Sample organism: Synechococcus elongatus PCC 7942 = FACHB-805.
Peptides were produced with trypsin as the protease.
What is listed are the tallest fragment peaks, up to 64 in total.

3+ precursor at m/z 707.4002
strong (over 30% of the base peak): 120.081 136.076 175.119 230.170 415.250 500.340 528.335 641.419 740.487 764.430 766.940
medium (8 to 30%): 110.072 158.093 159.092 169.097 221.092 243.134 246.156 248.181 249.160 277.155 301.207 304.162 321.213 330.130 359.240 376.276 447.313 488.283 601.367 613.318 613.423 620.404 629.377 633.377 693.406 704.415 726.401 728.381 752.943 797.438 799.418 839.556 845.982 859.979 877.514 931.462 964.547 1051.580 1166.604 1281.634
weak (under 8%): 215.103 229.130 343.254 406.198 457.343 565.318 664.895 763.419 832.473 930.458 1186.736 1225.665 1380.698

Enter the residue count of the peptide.
Peptide length = 17 residues.

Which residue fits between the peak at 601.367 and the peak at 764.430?
Gap of 163.063 observed, consistent with residue mass 163.063 for tyrosine (Y).

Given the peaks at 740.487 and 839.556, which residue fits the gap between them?
With a residue mass of 99.068, valine (V) matches the gap of 99.069.

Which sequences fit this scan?
(+229.16)-ANILVVDDSSLYLELAR (very strong)

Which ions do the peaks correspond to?
- 136.076: immonium Y
- 158.093: y1-17
- 175.119: y1
- 215.103: internal VD
- 229.130: y2-17
- 230.170: whole tag
- 243.134: internal LE
- 246.156: y2
- 249.160: internal LY-28
- 277.155: internal LY
- 301.207: b1
- 330.130: internal VDD
- 359.240: y3
- 406.198: internal YLE
- 415.250: b2
- 488.283: y4
- 500.340: a3
- 528.335: b3
- 601.367: y5
- 613.423: a4
- 641.419: b4
- 740.487: b5
- 764.430: y6
- 839.556: b6
- 877.514: y7
- 964.547: y8
- 1051.580: y9
- 1166.604: y10
- 1225.665: b10-18
- 1281.634: y11
- 1380.698: y12

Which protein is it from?
CheY (cheY, Q79PF9), residues 2 to 18 (shared; other genes: 1).

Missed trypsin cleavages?
It has none.

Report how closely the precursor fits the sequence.
Taking 707.3982 as the calculated m/z, the error equals +2.8 ppm.